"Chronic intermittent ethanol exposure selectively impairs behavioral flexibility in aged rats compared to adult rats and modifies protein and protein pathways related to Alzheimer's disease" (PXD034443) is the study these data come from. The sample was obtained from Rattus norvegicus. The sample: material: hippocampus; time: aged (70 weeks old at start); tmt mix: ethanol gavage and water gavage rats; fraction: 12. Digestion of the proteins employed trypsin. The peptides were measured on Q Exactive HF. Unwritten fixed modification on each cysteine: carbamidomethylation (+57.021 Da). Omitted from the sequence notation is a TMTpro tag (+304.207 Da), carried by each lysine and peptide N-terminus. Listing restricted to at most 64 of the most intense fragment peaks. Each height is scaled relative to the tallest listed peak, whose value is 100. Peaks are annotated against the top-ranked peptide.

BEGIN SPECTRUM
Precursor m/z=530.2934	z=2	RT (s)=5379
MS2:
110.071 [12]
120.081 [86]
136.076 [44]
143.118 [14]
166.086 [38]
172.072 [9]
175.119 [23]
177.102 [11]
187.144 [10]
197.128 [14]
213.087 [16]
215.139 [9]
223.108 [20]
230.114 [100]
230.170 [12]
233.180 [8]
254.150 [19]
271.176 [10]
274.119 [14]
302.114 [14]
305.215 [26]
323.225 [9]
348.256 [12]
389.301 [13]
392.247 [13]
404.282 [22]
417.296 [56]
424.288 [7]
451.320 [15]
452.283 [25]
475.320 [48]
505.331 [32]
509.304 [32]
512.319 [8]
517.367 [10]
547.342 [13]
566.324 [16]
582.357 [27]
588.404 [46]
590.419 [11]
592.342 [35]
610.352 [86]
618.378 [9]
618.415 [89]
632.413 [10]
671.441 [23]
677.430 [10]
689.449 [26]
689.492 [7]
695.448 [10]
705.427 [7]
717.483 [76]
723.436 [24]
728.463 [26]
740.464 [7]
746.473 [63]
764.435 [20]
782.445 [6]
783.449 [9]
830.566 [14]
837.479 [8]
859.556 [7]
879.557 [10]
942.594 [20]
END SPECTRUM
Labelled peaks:
166.086 y_1
223.108 y_2
452.283 b_1
509.304 b_2
610.352 b_3
723.436 b_4
837.479 b_5
592.342 b_3-H2O
705.427 b_4-H2O
424.288 a_1
582.357 a_3
120.081 F immonium
305.215 cleaved tag
ID: FGTLNGF
Assignment confidence: high
Calculated mass: 1058.5721 Da | Precursor mass error: +0.1 ppm | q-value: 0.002 | Residues whose order the peaks leave open: none